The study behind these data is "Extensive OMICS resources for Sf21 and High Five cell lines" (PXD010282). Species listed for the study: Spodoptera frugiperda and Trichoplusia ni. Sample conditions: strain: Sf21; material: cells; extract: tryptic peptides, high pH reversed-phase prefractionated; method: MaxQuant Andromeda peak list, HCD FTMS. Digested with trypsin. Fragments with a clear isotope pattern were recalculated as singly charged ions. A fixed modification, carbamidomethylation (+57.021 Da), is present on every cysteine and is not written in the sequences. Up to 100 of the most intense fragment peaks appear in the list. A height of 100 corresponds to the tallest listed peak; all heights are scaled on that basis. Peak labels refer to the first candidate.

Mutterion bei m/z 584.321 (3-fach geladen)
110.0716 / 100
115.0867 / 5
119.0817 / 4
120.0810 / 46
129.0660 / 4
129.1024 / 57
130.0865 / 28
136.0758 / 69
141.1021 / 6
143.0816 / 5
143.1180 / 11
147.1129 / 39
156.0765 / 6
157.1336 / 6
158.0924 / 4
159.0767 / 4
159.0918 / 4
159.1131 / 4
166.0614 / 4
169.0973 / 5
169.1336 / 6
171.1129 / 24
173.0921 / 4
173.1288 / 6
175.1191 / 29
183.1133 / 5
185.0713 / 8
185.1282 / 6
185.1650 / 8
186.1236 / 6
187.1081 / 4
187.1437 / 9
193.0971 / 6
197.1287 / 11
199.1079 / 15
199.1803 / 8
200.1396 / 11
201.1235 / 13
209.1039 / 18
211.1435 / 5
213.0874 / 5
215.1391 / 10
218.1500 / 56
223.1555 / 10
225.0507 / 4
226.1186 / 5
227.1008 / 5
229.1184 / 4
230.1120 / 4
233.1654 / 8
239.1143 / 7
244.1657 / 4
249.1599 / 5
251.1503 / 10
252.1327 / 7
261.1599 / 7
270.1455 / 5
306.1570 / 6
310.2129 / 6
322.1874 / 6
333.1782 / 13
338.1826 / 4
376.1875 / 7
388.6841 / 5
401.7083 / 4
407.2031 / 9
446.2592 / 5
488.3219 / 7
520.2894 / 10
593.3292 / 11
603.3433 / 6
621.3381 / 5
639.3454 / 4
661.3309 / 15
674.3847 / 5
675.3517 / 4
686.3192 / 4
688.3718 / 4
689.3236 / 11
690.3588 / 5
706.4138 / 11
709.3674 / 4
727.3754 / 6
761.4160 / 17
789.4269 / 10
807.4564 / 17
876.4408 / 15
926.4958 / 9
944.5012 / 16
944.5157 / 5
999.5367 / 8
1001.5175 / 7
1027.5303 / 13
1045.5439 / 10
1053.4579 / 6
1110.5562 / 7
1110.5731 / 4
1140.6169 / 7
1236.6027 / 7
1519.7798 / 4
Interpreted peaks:
y(1)	147.1129
y(2)	218.1500
y(3)	333.1782
y(4)	446.2592
y(5)	593.3292
y(6)	706.4138
y(7)	807.4564
y(8)	944.5157
b(2)	199.1079
b(3)	270.1455
b(4)	407.2031
b(5)	520.2894
b(6)	621.3381
b(9)	944.5012
b(10)	1045.5439
y(1)-H2O	129.1024
y(1)-NH3	130.0865
y(2)-H2O	200.1396
y(2)-NH3	201.1235
b(3)-H2O	252.1327
b(7)-H2O	690.3588
b(8)-H2O	789.4269
b(9)-H2O	926.4958
b(10)-H2O	1027.5303
b(11)-H2O	1140.6169
a(2)	171.1129
int. PA-CO	141.1021
int. SV-CO	159.1131
int. PA	169.0973
int. SV	187.1081
int. IT-CO	187.1437
int. IT-H2O	197.1287
int. AH	209.1039
int. IT	215.1391
int. HI-CO	223.1555
int. LD	229.1184
int. LF-CO	233.1654
int. HT	239.1143
int. HI	251.1503
int. LF	261.1599
int. PAH	306.1570
int. AHI	322.1874
int. VHT	338.1826
int. FLD	376.1875
immonium H	110.0716
immonium F	120.0810
Likeliest peptide: TPAHITSVHTLFLDAK
ID confidence: near certain, 99%
Calculated monoisotopic mass: 1749.9414 Da | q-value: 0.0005 | Observed mass: 1749.941 Da